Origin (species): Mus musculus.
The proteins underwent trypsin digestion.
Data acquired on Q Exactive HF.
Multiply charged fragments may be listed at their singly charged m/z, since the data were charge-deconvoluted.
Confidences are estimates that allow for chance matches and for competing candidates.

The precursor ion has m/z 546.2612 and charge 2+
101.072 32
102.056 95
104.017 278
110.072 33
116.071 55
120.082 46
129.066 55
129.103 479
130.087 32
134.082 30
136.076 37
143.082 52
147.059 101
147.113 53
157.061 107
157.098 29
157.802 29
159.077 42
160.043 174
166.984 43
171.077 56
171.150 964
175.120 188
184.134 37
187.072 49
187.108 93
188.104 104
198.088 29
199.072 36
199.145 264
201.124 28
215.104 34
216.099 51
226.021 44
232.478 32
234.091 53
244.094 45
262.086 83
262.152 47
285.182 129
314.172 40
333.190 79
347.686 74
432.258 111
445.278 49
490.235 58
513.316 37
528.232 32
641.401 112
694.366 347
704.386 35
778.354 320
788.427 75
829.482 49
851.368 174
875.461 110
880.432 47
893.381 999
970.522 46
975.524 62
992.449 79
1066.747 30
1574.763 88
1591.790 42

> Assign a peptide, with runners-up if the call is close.
VVDGC(+57.02)EVASR, probability 0.99

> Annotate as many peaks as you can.
893.381,y8+
171.150,a2+
778.354,y7+
199.145,b2+
175.120,y1+
432.258,y4+
102.056,immonium E
187.108,int(VD-CO)
333.190,y3+
992.449,y9+
262.152,y2+
159.077,int(AS)
314.172,b3+
215.104,int(VD)

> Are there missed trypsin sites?
It has none.

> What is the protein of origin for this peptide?
Kinesin-like protein KIF26A (Kif26a, Q52KG5), residues 1278 to 1287.

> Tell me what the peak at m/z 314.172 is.
The peak at m/z 314.172 is the ion b3+, which here means the first 3 residues (VVD), charge 1+.